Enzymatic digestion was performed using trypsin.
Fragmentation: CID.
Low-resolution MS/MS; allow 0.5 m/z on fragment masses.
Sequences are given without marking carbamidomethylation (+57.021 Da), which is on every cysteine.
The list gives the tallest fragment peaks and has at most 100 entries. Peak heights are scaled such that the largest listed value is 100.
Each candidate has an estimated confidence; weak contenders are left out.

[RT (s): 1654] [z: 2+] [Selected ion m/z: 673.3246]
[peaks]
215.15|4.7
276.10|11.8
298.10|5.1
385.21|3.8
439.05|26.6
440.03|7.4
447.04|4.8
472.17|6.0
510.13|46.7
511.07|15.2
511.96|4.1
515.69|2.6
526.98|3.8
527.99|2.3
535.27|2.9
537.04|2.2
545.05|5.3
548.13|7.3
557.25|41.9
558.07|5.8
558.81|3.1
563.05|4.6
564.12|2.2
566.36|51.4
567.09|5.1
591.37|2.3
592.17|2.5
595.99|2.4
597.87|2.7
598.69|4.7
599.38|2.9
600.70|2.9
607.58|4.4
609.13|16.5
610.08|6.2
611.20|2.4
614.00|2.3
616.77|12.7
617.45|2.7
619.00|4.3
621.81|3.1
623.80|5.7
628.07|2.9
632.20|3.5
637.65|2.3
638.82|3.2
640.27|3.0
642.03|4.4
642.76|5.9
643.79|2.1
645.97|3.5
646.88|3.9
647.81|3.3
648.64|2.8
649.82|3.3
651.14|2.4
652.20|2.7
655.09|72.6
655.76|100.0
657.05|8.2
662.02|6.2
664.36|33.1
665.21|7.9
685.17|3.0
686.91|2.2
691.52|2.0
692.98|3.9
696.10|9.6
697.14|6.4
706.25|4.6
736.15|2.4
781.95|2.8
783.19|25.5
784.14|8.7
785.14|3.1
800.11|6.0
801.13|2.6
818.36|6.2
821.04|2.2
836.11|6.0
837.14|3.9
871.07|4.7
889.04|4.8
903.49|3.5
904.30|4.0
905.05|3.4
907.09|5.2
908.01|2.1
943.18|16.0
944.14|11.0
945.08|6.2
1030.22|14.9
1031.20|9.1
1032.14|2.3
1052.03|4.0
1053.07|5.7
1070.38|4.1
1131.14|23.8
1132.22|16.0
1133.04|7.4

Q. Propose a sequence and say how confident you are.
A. ITTSCSSVAYTR
Estimated confidence: confident
Alternative assignments: -

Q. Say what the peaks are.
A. 276.10 (y2) | 439.05 (y3) | 440.03 (y3 13C) | 510.13 (y4) | 511.07 (y4 13C) | 545.05 (b5-H2O) | 557.25 (y10-H2O^2) | 563.05 (b5) | 564.12 (b5 13C) | 566.36 (y10^2) | 609.13 (y5) | 610.08 (y5 13C) | 616.77 (y11^2) | 664.36 (p-H2O^2) | 696.10 (y6) | 783.19 (y7) | 784.14 (y7 13C) | 836.11 (b8) | 837.14 (b8 13C) | 907.09 (b9) | 908.01 (b9 13C) | 943.18 (y8) | 944.14 (y8 13C) | 1030.22 (y9) | 1031.20 (y9 13C) | 1070.38 (b10) | 1131.14 (y10) | 1132.22 (y10 13C)

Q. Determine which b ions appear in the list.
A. b5, b8, b9 and b10.

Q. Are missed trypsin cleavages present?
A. None.

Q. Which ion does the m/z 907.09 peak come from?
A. You are looking at b9 at m/z 907.09, which corresponds to the first 9 residues (ITTSCSSVA), charge 1+.

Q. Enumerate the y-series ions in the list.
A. y2, y3, y4, y5, y6, y7, y8, y9, y10 and y11.